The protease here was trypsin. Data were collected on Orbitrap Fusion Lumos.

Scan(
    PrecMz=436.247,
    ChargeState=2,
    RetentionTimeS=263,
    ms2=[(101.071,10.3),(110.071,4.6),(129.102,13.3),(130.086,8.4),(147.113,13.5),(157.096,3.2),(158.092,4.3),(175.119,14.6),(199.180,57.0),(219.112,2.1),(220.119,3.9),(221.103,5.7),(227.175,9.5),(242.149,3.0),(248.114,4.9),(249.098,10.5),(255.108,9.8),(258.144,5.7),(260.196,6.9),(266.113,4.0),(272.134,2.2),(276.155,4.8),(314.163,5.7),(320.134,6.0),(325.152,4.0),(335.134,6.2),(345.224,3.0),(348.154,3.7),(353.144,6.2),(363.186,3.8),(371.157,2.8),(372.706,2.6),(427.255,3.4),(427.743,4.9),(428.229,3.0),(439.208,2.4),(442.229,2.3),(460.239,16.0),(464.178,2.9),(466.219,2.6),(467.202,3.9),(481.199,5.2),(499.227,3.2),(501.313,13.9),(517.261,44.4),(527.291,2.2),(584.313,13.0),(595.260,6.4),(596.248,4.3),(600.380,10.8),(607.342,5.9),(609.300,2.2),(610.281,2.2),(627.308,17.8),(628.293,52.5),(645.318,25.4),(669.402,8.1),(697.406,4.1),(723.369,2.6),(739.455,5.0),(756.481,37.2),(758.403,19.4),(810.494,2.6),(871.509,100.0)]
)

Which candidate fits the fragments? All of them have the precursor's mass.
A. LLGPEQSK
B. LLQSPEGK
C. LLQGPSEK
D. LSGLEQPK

C: LLQGPSEK. The b and y ion matches total 4 for A, 5 for B, 8 for C and 3 for D.

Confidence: 0.99
Assignments:
y1+: 147.113
y2+: 276.155
y3+: 363.186
y4+: 460.239
y5+: 517.261
y6+: 645.318
y7+: 758.403
b2+: 227.175
y1-H2O+: 129.102
y1-NH3+: 130.086
y2-H2O+: 258.144
y4-H2O+: 442.229
y6-H2O+: 627.308
y6-NH3+: 628.293
a2+: 199.180
int(LQ): 242.149
int(GPSE): 371.157
imm. Q: 101.071